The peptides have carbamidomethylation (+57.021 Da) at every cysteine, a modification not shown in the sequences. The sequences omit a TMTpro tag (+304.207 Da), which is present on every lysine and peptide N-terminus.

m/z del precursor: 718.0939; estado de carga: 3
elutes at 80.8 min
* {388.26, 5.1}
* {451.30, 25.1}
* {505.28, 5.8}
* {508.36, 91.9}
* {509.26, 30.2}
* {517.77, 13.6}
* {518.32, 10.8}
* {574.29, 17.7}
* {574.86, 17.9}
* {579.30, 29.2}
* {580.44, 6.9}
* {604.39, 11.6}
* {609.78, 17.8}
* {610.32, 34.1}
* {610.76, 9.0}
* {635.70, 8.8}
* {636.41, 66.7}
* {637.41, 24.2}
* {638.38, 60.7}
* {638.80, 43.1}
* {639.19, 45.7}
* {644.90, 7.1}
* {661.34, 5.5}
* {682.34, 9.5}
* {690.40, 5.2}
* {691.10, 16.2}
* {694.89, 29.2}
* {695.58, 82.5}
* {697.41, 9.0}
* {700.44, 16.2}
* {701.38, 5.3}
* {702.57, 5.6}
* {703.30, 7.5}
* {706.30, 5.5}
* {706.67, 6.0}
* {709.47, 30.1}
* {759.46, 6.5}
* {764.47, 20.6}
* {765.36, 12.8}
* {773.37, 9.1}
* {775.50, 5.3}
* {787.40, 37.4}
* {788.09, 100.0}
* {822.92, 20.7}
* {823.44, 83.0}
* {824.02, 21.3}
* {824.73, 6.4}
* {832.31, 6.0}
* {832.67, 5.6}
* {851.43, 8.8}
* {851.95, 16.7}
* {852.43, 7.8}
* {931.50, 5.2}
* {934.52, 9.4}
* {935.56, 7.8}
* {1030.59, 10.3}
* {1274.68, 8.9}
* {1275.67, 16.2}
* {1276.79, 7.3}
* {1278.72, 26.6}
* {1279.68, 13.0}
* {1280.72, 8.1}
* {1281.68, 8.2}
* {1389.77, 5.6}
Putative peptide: TAPTVIM(+15.99)LAGLQGAGK
Probability correct: 0.98
Other possibilities: n/a
PTMs: oxidation on M7
Matched intensity: 49%
Protein match: Signal recognition particle protein (ffh, A0A291QGU9)
Precursor neutral mass: 2151.260 Da
Residues whose order the peaks leave open: T1-P3, T4-V5, I6-M7, L8-A9
Identified fragments:
y(2): 508.36
b(14)++: 823.44
y(4): 636.41
b(10)++: 638.38
b(13)++: 787.40
b(9)++: 610.32
y(2) isotope: 509.26
b(11)++: 694.89
y(3): 579.30
y(1): 451.30
y(4) isotope: 637.41
y(5): 764.47
b(3): 574.29
b(15)++: 851.95
b(10): 1275.67
b(7)++: 517.77
y(5) isotope: 765.36
y(7): 934.52
b(10) isotope: 1276.79
y(3) isotope: 580.44
y(11)++: 690.40

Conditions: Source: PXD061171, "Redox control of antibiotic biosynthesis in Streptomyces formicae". Material from Streptomyces formicae was analysed. Conditions of this sample: material: whole-cell biomass; medium: SFM agar; time: 5 days growth. Enzymatic digestion was performed using trypsin. MS instrument: Orbitrap Eclipse | fragmentation: CID. The fragment scans are low resolution (about ±0.5 m/z).